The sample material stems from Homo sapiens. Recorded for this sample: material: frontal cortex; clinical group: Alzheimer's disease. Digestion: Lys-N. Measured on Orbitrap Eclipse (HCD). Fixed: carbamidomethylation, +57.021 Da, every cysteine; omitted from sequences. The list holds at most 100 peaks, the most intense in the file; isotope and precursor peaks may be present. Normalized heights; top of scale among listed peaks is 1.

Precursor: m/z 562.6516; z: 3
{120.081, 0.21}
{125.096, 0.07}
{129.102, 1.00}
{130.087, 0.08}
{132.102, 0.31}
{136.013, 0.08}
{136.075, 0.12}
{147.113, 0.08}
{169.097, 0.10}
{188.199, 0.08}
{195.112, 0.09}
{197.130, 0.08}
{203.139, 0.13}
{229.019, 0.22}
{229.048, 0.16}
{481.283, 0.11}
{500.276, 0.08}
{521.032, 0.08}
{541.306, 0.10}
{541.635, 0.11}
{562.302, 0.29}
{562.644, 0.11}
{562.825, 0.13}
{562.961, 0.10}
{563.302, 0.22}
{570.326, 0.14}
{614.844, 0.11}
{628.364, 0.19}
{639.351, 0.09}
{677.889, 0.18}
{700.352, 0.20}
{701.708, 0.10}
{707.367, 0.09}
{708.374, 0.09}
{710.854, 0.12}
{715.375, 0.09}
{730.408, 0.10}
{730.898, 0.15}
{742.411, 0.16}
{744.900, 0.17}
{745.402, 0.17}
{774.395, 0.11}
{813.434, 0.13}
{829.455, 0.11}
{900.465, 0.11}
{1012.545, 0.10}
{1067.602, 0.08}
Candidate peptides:
- KSKQEALKNDLVEAL (confidence 0.90)
Molecular formula: C73H128N20O25; Calculated mass: 1684.9359 Da; Mass error: -1.8 ppm; Explained intensity: 11%; Bonds covered: 3 of 14; Protein: F-actin-capping protein subunit beta (CAPZB, P47756); Taxon: Homo sapiens; Order not shown by the fragments: K1-V12
Peak annotations:
* 132.102 = y1+
* 203.139 = y2+
* 677.889 = b12++
* 742.411 = b13++